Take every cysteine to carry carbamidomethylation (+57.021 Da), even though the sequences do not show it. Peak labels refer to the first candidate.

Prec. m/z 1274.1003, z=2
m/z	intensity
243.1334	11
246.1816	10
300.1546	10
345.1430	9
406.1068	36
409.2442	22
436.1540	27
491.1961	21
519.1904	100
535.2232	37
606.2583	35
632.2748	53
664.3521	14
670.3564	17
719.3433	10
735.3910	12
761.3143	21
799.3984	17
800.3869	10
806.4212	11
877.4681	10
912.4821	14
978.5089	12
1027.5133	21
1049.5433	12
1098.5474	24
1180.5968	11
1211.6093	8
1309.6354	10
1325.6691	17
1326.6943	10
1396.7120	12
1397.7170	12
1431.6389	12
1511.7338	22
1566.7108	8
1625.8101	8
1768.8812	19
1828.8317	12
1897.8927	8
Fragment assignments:
246.18 → y2 +VK
409.24 → y3 +Y
670.36 → y5 +NF
799.40 → y6 +E
912.48 → y7 +I
1027.51 → y8 +D
1098.55 → y9 +A
1325.67 → y11 +NL
1396.71 → y12 +A
1511.73 → y13 +D
1768.88 → y16 +GSL
1431.64 → b13-NH3
300.15 → internal-LEG
1397.72 → y12 13C
Proposed peptides: {"CDFLLEGSLDANLADIENFYVK as its M+1 isotope": "60%"}
Precursor neutral mass: 2546.186 Da (M+1 peak)

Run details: Organism(s): Psylliodes chrysocephalus. Experimental condition: material: whole body, adult females (pool of 4). The sample was digested using trypsin. Mass spectrometer Q Exactive, fragmentation HCD.